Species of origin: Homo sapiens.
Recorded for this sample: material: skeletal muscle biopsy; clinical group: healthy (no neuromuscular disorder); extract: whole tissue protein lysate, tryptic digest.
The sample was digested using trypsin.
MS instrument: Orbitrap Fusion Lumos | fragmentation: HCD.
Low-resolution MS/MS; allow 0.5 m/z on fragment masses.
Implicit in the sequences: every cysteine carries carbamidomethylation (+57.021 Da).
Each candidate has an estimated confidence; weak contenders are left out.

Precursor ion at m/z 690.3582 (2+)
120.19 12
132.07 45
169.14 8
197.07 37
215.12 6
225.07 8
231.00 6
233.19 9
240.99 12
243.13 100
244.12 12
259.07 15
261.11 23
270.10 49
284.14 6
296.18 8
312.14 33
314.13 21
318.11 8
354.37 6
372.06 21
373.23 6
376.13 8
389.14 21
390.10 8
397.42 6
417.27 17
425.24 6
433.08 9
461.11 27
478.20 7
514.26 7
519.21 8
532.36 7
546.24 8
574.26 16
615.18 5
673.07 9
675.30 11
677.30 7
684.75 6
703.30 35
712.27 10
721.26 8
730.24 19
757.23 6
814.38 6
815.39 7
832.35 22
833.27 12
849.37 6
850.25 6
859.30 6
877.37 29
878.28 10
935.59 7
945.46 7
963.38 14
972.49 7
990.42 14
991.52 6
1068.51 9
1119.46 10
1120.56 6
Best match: VGLFPTDFLEEI
Confidence: secure, 99%
Cleavages seen: 9 of 11 | Species: Homo sapiens
Assigned peaks:
y1: 132.07
y2: 261.11
y3: 390.10
y8: 963.38
b3: 270.10
b4: 417.27
b5: 514.26
b6: 615.18
b7: 730.24
b8: 877.37
b9: 990.42
b10: 1119.46
y3-18: 372.06
y8-18: 945.46
b7-18: 712.27
b8-18: 859.30
b9-18: 972.49
a4: 389.14
y3-18 iso1: 373.23
b8 iso1: 878.28
b9 iso1: 991.52
b10 iso1: 1120.56